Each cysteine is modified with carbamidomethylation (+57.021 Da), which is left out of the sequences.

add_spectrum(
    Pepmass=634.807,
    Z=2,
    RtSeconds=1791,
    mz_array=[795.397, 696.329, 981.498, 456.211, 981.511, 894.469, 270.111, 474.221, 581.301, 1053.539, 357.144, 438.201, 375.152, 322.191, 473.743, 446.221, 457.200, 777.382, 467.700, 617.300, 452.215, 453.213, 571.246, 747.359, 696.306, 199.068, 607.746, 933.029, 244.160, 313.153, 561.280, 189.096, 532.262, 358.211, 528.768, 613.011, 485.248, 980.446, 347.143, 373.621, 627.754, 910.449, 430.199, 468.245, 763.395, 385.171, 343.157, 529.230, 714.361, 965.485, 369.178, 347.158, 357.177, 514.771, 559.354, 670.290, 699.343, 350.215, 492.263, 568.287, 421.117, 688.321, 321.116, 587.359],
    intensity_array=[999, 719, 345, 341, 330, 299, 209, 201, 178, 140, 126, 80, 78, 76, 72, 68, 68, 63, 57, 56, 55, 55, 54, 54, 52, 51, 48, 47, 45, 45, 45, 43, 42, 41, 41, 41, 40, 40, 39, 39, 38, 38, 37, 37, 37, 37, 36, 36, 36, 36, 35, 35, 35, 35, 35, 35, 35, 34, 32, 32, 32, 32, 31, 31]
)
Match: DTASVVDSTAFR, probability 99%
Modifications: none
Elemental formula: C53H85N15O21
Calculated monoisotopic mass: 1267.6044 Da
Backbone bonds with an ion: 6 of 11
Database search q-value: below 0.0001
Protein: Short-chain fatty acids transporter (CCNA_00614, A0A0H3C552)
Position in protein: 261-272
Taxon: Caulobacter vibrioides
Measured neutral mass: 1267.599 Da
Peaks accounted for: 322.191 [y2], 581.301 [y5], 696.329 [y6], 795.397 [y7], 894.469 [y8], 981.498 [y9], 375.152 [b4], 474.221 [b5], 688.321 [b7], 777.382 [y7-H2O], 568.287 [y11-H2O^2], 199.068 [b2-H2O], 270.111 [b3-H2O], 357.144 [b4-H2O], 456.211 [b5-H2O], 347.158 [a4], 446.221 [a5]

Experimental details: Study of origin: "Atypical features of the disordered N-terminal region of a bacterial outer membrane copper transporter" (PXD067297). The sample under study is from Caulobacter vibrioides NA1000. Sample details: strain: NA1000; medium: PYE. Protease for the digest: trypsin. Measurements were performed with timsTOF Pro as the instrument.